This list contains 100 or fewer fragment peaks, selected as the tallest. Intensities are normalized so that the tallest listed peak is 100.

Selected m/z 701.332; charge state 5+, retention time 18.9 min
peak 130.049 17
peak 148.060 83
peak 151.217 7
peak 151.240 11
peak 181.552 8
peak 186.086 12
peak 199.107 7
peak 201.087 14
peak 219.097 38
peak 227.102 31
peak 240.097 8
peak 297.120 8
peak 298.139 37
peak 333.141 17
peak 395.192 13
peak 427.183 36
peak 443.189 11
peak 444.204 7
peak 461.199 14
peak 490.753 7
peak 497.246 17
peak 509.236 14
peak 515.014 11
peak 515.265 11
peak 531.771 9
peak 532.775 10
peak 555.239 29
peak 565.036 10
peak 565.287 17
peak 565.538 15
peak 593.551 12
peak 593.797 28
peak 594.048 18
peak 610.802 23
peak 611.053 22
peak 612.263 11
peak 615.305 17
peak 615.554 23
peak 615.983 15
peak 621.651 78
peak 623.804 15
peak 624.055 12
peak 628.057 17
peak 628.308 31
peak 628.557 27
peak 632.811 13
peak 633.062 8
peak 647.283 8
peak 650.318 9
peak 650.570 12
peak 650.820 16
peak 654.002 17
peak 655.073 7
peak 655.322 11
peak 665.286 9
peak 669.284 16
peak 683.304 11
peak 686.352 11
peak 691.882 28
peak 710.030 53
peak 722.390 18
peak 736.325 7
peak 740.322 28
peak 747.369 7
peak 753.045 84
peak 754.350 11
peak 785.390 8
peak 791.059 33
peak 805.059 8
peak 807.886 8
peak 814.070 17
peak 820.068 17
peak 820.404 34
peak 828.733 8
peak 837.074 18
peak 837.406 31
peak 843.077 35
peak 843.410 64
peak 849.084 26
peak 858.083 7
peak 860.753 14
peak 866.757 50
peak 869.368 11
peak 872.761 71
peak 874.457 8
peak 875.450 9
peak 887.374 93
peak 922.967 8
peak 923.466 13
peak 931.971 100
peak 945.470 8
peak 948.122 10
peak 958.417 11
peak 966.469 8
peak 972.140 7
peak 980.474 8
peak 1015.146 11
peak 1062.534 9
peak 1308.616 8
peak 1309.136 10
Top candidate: RPENPKPQDGKETKAADPPAENSSAPEAEQGGAE
ID confidence: very high
PTMs: none
Molecular formula: C144H228N44O58
Bond coverage: 18 of 33
Organism: Homo sapiens
Order not shown by the fragments: R1-N4, P5-K6, P7-D9, G10-A16, P26-E27, A28-E29
Explained peaks: 931.971 (b(17)++), 887.374 (y(9)+), 753.045 (b(21)+++), 148.060 (y(1)+), 621.651 (b(17)+++), 872.761 (b(25)+++), 710.030 (b(20)+++), 219.097 (y(2)+), 298.139 (int. PAE), 427.183 (int. PEAE), 820.404 (b(23)+++ iso1), 791.059 (b(22)+++), 227.102 (int. PE), 555.239 (int. PEAEQ), 849.084 (b(24)+++), 722.390 (b(6)+), 130.049 (y(1)-H2O+), 820.068 (b(23)+++), 654.002 (b(18)+++), 497.246 (b(4)+), 333.141 (y(4)+), 509.236 (int. PPAEN), 201.087 (y(2)-H2O+), 461.199 (y(5)+), 395.192 (int. PPAE), 923.466 (b(17)-NH3++), 186.086 (int. QG), 958.417 (y(10)+), 686.352 (b(19)+++), 612.263 (int. PEAEQG), 869.368 (y(9)-H2O+), 443.189 (y(5)-H2O+), 948.122 (b(27)+++), 1062.534 (b(9)+), 531.771 (b(9)++), 874.457 (b(16)++), 922.967 (b(17)-H2O++), 199.107 (int. PE-CO)

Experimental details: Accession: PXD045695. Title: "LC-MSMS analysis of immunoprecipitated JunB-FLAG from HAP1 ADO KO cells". Origin (species): Homo sapiens. The study asks whether N-terminal cysteine proteins are acetylated by NatA or oxidised by the oxygen-sensing enzyme ADO. Here, FLAG-tagged JunB was immunoprecipitated from ADO knockout HAP1 cells treated with control siRNA or siRNA against NAA10 or NAA20, with two biological replicates each. The JunB N-terminal acetylation status was then determined by LC-MS/MS. Sample conditions: strain: HAP1; material: cells; genotype: ADO knockout, transfected with JUNB-FLAG plasmid; health: chronic myelogenous leukemia derived cell line; treatment: non-targeting control siRNA; dose: 25 nM siRNA; medium: IMDM; extract: JUNB-FLAG immunoprecipitation (Flag-Trap), Arg-C digest. Instrument: Orbitrap Eclipse, HCD.